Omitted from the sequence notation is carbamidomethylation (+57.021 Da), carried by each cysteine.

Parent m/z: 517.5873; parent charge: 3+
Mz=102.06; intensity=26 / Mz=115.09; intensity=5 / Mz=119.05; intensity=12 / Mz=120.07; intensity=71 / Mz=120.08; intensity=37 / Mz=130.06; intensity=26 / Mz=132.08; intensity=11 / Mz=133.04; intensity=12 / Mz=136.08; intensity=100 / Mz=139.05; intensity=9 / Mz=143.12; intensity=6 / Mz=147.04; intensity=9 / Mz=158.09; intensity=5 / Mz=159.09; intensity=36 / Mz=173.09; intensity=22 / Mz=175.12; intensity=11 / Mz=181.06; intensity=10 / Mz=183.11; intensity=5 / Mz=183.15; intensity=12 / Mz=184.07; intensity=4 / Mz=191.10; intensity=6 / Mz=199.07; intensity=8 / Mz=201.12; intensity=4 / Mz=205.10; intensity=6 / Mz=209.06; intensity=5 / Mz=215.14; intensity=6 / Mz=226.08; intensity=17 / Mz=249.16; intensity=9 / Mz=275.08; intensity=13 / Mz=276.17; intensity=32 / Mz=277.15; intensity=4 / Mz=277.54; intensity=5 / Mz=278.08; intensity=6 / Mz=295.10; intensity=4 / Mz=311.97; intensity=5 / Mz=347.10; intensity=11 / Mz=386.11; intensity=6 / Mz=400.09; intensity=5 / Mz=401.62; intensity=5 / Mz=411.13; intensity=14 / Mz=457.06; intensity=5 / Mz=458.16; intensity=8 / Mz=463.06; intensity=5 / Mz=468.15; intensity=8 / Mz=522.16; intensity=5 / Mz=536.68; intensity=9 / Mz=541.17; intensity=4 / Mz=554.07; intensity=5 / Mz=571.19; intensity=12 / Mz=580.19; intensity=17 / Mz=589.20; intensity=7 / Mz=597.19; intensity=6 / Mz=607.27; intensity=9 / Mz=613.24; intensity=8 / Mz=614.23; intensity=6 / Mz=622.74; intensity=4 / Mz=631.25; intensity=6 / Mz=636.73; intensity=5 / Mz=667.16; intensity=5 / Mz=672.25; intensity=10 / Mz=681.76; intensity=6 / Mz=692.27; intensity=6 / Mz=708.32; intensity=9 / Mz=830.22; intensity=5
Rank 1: FGIEPIWTSEDTR
Confidence in the match: 90%
Other contenders: none close
Formula: C70H103N17O23
Calculated mass: 1549.7413 Da
Cleavages seen: 5 of 12
Order taken from the database: F1-G2, I3-W7, S9-D11
Fragment ions:
Mz=102.06; intensity=26; ann=Imm-E / Mz=115.09; intensity=5; ann=? / Mz=119.05; intensity=12; ann=? / Mz=120.07; intensity=71; ann=? / Mz=120.08; intensity=37; ann=Imm-F / Mz=130.06; intensity=26; ann=? / Mz=132.08; intensity=11; ann=? / Mz=133.04; intensity=12; ann=? / Mz=136.08; intensity=100; ann=? / Mz=139.05; intensity=9; ann=? / Mz=143.12; intensity=6; ann=? / Mz=147.04; intensity=9; ann=? / Mz=158.09; intensity=5; ann=y1-NH3 / Mz=159.09; intensity=36; ann=Imm-W / Mz=173.09; intensity=22; ann=? / Mz=175.12; intensity=11; ann=y1 / Mz=181.06; intensity=10; ann=? / Mz=183.11; intensity=5; ann=? / Mz=183.15; intensity=12; ann=? / Mz=184.07; intensity=4; ann=? / Mz=191.10; intensity=6; ann=? / Mz=199.07; intensity=8; ann=? / Mz=201.12; intensity=4; ann=? / Mz=205.10; intensity=6; ann=b2 / Mz=209.06; intensity=5; ann=? / Mz=215.14; intensity=6; ann=? / Mz=226.08; intensity=17; ann=? / Mz=249.16; intensity=9; ann=? / Mz=275.08; intensity=13; ann=? / Mz=276.17; intensity=32; ann=y2 / Mz=277.15; intensity=4; ann=? / Mz=277.54; intensity=5; ann=? / Mz=278.08; intensity=6; ann=? / Mz=295.10; intensity=4; ann=? / Mz=311.97; intensity=5; ann=? / Mz=347.10; intensity=11; ann=? / Mz=386.11; intensity=6; ann=? / Mz=400.09; intensity=5; ann=? / Mz=401.62; intensity=5; ann=? / Mz=411.13; intensity=14; ann=? / Mz=457.06; intensity=5; ann=? / Mz=458.16; intensity=8; ann=? / Mz=463.06; intensity=5; ann=? / Mz=468.15; intensity=8; ann=? / Mz=522.16; intensity=5; ann=? / Mz=536.68; intensity=9; ann=? / Mz=541.17; intensity=4; ann=? / Mz=554.07; intensity=5; ann=? / Mz=571.19; intensity=12; ann=? / Mz=580.19; intensity=17; ann=? / Mz=589.20; intensity=7; ann=? / Mz=597.19; intensity=6; ann=? / Mz=607.27; intensity=9; ann=y5 / Mz=613.24; intensity=8; ann=? / Mz=614.23; intensity=6; ann=? / Mz=622.74; intensity=4; ann=? / Mz=631.25; intensity=6; ann=? / Mz=636.73; intensity=5; ann=? / Mz=667.16; intensity=5; ann=? / Mz=672.25; intensity=10; ann=? / Mz=681.76; intensity=6; ann=? / Mz=692.27; intensity=6; ann=? / Mz=708.32; intensity=9; ann=y6 / Mz=830.22; intensity=5; ann=?

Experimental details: The material is from Brugia malayi. Experimental condition: material: microfilariae; time: microfilariae; treatment: PNGase F deglycosylation in 18O water; extract: total tryptic peptides (no enrichment). The protease here was trypsin. Note that the data were acquired on Q Exactive with HCD fragmentation.